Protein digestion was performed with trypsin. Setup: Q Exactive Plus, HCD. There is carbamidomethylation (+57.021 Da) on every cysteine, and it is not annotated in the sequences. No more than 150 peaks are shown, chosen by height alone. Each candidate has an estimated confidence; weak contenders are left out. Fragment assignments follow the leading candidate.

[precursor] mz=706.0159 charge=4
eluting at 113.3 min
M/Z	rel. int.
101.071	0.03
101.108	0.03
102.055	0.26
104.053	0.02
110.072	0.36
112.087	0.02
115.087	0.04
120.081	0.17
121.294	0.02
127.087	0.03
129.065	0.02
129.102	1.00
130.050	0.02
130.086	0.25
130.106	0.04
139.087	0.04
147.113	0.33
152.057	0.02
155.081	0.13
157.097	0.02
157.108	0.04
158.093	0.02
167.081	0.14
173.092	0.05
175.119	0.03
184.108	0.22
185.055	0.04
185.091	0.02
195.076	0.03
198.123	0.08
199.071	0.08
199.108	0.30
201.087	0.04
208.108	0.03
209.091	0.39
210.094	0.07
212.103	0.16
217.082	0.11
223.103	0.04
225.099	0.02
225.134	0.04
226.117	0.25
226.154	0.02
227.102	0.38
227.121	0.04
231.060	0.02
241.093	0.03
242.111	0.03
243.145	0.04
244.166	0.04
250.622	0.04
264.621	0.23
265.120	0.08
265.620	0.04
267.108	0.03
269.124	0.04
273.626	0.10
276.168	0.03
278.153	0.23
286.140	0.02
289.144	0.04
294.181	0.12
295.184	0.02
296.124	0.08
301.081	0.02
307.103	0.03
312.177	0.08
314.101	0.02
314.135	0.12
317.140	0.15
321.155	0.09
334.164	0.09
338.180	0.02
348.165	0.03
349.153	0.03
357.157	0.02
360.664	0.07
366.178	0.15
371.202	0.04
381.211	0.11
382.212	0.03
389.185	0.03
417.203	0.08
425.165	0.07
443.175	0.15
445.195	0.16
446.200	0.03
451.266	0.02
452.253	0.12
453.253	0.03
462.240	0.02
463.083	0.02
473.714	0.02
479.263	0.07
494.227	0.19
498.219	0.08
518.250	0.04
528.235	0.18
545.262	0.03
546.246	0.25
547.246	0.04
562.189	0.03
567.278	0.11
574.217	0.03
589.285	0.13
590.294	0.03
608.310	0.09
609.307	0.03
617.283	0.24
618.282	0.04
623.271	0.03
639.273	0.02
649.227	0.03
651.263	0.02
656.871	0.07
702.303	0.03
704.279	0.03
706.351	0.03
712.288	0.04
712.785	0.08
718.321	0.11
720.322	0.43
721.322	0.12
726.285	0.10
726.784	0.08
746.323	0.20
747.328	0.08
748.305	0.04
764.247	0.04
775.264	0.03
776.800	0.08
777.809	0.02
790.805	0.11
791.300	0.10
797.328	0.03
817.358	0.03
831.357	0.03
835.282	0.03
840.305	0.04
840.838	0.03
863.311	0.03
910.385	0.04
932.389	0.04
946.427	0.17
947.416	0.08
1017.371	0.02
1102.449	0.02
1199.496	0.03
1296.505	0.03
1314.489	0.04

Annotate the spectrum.
147.113,y1
278.153,y2
494.227,y4
623.271,y5
720.322,y6
360.664,y6^2
946.427,y8
473.714,y8^2
317.140,b2
445.195,b3
223.103,b3^2
546.246,b4
273.626,b4^2
617.283,b5
746.323,b6
817.358,b7
932.389,b8
129.102,y1-H2O
130.086,y1-NH3
389.185,y3-H2O
831.357,y7-H2O
528.235,b4-H2O
264.621,b4-H2O^2
649.227,b11-H3PO4^2
775.264,b13-H3PO4^2
289.144,a2
417.203,a3
518.250,a4
589.285,a5
296.124,internal PES-H2O
314.135,internal PES
348.165,internal HEV-H2O
366.178,internal HEV
443.175,internal EPES
574.217,internal PESEM
101.071,imm. Q
101.108,imm. K
102.055,imm. E
104.053,imm. M
110.072,imm. H
112.087,imm. R-NH3
130.106,y1-H2O M+1
265.120,b4-H2O^2 M+1
265.620,b4-H2O^2 M+2
446.200,b3 M+1
547.246,b4 M+1
618.282,b5 M+1
721.322,y6 M+1
747.328,b6 M+1

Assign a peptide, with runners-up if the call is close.
RCQTAEADS(+79.97)ES(+79.97)DHEVPEPESEMK (0.99)

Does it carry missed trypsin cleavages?
The peptide has 1, after R1.